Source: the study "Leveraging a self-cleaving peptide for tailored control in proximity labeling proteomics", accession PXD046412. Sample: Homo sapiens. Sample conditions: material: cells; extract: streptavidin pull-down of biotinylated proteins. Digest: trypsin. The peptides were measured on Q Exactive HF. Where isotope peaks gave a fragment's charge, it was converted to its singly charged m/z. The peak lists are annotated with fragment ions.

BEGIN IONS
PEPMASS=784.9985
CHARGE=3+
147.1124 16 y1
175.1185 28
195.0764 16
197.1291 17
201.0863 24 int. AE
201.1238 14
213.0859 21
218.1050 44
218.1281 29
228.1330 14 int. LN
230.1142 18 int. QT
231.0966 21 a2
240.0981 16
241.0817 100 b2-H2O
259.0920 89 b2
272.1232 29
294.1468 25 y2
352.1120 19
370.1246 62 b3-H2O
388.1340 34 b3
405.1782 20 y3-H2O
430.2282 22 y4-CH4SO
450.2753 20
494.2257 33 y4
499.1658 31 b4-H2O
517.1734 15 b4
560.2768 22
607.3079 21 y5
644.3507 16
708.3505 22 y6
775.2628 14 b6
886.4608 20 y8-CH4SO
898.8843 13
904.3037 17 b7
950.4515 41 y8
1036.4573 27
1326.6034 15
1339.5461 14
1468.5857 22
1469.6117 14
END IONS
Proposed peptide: EEEEEEEEEQLNQTLAEM[+15.9949]K, very strong, 99%
PTMs: oxidation on M18; Elemental formula: C94H149N23O45S; Precursor error: -2.6 ppm; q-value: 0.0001; Protein's organism: Homo sapiens; Residues the ladder does not order: E8-L11, N12-Q13, A16-E17